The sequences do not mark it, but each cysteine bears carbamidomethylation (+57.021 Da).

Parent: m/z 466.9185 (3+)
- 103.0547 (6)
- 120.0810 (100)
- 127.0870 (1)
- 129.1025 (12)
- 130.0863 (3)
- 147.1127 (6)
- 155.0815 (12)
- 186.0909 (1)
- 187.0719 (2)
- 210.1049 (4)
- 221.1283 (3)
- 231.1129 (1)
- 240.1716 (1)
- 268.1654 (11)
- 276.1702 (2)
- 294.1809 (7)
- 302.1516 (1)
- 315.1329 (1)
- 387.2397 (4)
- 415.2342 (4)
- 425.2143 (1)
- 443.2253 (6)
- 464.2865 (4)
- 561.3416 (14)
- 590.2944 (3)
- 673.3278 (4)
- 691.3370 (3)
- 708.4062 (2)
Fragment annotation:
147.1127  y1
294.1809  y2
464.2865  y4
561.3416  y5
708.4062  y6
443.2253  b5
590.2944  b6
691.3370  b7
129.1025  y1-H2O
130.0863  y1-NH3
276.1702  y2-H2O
120.0810  b3-H2O++
425.2143  b5-H2O
673.3278  b7-H2O
127.0870  int(PG-CO)
155.0815  int(PG)
187.0719  int(GE)
268.1654  int(PGL)
302.1516  int(FPG)
415.2342  int(FPGL)
Peptide candidates: {"KGAGEFTFPGLFK": "very high"}
Molecular formula: C68H99N15O17; Mass error: -0.5 ppm; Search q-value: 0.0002; Measured neutral mass: 1397.734 Da; Order not fixed by the main ion series: K1-E5, G10-L11

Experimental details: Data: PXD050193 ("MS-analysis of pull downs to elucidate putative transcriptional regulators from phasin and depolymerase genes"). Source organism: Cupriavidus necator H16. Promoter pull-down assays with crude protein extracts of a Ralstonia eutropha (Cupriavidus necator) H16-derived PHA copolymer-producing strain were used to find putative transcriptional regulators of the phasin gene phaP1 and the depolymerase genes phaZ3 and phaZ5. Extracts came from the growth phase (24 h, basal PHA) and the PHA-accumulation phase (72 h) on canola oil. Conditions of this sample: strain: Re2058/pCB113 (derived from H16); material: promoter pull-down eluate from crude protein extract; medium: mineral salts medium with canola oil and urea; treatment: promoter DNA pull-down. Protease: trypsin. Spectrometer: Q Exactive HF. Fragment m/z values are singly charged equivalents where a charge could be assigned, and as recorded otherwise.